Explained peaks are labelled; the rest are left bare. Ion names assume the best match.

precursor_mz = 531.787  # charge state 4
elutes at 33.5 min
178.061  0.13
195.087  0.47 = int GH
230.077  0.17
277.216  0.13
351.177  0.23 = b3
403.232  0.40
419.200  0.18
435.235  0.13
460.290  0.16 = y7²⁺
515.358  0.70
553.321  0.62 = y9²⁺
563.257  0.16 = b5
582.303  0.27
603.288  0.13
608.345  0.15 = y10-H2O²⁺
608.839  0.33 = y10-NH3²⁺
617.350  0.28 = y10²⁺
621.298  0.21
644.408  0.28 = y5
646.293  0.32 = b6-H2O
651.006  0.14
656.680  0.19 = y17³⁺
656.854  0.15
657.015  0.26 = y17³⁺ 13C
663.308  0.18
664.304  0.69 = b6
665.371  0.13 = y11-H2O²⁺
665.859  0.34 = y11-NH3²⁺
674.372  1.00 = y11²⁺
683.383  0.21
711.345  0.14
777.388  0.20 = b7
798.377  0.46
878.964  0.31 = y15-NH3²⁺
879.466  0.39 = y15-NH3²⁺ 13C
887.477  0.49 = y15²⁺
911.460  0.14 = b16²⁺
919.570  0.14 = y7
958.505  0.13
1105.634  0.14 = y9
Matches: {"(+43.01)-LGHPDTLNQGEFKELVRK": "more likely than not"}
Observed mass: 2123.119 Da

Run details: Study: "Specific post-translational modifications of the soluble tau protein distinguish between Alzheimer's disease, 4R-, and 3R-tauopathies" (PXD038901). In terms of species, the sample is from Homo sapiens. The sample: material: post mortem brain cortex. Digest: trypsin. Instrument: Orbitrap Fusion Lumos; fragmentation: HCD.